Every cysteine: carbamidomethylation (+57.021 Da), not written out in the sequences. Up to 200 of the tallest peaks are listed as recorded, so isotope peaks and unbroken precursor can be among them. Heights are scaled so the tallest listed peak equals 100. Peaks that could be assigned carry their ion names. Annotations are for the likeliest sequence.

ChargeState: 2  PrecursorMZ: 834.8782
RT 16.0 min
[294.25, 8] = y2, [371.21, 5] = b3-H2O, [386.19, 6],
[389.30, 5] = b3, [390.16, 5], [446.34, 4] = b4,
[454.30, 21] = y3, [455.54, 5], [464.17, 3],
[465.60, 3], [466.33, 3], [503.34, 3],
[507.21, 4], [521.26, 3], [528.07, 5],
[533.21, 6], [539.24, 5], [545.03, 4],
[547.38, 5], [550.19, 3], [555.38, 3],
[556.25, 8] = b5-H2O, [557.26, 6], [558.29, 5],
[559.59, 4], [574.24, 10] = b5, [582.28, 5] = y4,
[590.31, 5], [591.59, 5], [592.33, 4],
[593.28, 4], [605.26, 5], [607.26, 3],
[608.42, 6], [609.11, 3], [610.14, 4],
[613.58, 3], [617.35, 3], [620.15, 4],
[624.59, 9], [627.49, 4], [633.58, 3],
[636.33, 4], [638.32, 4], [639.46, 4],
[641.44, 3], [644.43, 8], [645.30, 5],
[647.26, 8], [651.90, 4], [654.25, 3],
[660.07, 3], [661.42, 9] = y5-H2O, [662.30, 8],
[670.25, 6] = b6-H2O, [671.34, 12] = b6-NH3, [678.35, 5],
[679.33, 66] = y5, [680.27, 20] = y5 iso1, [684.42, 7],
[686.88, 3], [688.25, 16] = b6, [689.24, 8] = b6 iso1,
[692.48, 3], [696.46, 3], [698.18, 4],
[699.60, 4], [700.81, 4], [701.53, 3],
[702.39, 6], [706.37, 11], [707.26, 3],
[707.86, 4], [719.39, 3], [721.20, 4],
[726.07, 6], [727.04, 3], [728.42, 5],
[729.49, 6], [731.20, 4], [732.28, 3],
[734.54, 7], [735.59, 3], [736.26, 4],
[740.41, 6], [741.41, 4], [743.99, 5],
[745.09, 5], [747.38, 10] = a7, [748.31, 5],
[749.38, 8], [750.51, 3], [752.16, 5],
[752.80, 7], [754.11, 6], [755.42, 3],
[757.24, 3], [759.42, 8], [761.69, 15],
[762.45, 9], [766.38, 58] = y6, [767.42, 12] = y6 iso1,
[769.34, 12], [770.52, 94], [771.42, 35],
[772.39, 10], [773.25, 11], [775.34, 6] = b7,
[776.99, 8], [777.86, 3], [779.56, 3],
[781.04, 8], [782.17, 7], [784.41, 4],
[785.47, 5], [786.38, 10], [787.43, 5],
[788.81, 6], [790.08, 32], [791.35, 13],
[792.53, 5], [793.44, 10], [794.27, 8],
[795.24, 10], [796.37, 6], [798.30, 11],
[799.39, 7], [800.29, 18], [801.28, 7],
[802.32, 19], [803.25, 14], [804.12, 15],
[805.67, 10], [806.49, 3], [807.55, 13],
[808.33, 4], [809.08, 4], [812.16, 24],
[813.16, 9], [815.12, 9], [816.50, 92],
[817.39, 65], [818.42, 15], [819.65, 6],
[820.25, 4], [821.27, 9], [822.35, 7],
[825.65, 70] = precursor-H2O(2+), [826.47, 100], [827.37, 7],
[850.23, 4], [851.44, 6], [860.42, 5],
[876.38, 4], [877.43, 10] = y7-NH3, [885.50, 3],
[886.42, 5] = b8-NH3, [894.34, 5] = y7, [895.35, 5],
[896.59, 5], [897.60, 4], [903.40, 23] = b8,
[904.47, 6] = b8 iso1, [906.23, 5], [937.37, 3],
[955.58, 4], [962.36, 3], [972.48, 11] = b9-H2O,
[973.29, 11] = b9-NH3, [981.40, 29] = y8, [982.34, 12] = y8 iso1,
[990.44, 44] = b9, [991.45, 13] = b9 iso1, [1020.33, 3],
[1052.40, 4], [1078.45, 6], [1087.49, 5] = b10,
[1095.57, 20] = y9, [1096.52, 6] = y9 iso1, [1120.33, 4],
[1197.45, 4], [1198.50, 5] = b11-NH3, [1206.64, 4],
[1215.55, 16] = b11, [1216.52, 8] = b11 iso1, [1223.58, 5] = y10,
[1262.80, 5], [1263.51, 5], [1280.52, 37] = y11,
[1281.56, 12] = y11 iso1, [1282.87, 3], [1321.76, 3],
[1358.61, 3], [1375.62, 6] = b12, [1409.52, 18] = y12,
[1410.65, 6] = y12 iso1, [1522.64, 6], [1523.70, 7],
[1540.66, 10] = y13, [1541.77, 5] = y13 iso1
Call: KMEGQNSQSPQCFK [high]
Modified residues: only the fixed ones; Elemental formula: C68H109N21O24S2; Monoisotopic mass: 1667.7396 Da; Precursor error: +1.4 ppm; Bond coverage: 12 of 13; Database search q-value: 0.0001; Observed mass: 1667.742 Da; Residues whose order the peaks leave open: F13-K14

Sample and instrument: Conditions of this sample: run type: standard; material: synthetic tryptic peptide pool. How were the spectra acquired? On Orbitrap Fusion ETD, using CID. Low-resolution MS/MS; allow 0.5 m/z on fragment masses. Origin: chemical peptide synthesis.